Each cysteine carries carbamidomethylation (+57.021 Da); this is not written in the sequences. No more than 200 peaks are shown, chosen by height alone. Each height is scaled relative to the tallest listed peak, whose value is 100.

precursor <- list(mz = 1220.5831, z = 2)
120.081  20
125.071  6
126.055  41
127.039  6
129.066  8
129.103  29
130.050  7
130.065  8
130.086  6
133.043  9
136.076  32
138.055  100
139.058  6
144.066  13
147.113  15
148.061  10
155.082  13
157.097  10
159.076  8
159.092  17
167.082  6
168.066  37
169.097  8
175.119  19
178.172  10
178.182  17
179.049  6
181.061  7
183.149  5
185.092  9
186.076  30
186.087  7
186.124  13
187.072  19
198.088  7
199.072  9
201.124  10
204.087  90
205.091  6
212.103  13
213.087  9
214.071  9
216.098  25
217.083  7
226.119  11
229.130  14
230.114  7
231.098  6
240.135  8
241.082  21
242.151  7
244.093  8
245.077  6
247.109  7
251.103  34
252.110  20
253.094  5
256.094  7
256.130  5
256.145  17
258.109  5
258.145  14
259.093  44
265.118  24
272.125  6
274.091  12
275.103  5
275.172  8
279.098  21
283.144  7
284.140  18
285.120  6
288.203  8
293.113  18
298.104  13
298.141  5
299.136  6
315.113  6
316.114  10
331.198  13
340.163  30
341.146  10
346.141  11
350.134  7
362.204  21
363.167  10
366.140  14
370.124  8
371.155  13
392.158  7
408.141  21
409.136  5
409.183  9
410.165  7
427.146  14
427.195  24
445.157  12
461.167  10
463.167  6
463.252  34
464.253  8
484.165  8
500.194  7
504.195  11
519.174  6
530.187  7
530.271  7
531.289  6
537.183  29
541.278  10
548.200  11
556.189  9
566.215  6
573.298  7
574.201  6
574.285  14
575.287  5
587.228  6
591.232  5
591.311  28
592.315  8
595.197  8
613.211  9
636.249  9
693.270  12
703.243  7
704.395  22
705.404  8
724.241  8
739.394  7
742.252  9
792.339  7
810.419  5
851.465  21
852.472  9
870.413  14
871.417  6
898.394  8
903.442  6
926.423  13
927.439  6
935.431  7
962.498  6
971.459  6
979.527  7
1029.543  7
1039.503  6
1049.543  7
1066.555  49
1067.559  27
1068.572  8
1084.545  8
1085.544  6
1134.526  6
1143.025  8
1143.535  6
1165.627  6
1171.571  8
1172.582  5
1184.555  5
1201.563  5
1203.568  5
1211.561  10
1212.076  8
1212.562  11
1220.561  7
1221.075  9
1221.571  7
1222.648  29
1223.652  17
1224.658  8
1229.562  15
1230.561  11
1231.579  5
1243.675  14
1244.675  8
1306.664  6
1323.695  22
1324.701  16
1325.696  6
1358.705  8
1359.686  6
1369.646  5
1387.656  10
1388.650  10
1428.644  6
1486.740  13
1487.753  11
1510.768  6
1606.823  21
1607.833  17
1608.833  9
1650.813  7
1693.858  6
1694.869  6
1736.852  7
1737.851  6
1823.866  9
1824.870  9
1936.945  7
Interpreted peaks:
m/z 175.119: y1+ +R
m/z 288.203: y2+ +L
m/z 531.289: y4+ +NE
m/z 1029.543: y8+
m/z 1243.675: y10+ +TI
m/z 1358.705: y11+ +D
m/z 1486.740: y12+ +Q
m/z 1736.852: y14+ +SY
m/z 1823.866: y15+ +S
m/z 1936.945: y16+ +L
m/z 252.110: b2+ +HN
m/z 504.195: b4+ +HD
m/z 903.442: y15-H2O++
m/z 1143.025: y19-H2O++
m/z 371.155: b3-H2O+
m/z 1211.561: precursor-H2O++
m/z 136.076: immonium Y
m/z 1143.535: y19-H2O++ iso1
m/z 1244.675: y10+ iso1
m/z 1487.753: y12+ iso1
m/z 1737.851: y14+ iso1
m/z 1824.870: y15+ iso1
Sequences that fit: {"HNHDLSSYQDTIQQLENELR": 0.90}
Elemental formula: C102H158N32O38
Theoretical neutral mass: 2439.1415 Da
Precursor error: +4.2 ppm
Explained intensity: 10%
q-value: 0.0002
Order taken from the database: H1-N2, H3-D4, S7-Y8, T11-I12, Q13-E16, N17-E18

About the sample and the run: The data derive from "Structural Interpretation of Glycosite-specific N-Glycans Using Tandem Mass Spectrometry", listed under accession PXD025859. Sample details: organism: Mus musculus; material: brain; treatment: untreated; extract: MAX glycopeptide enrichment. The peptides result from digestion with trypsin. The spectra come from Orbitrap Fusion Lumos, and fragmentation was by HCD.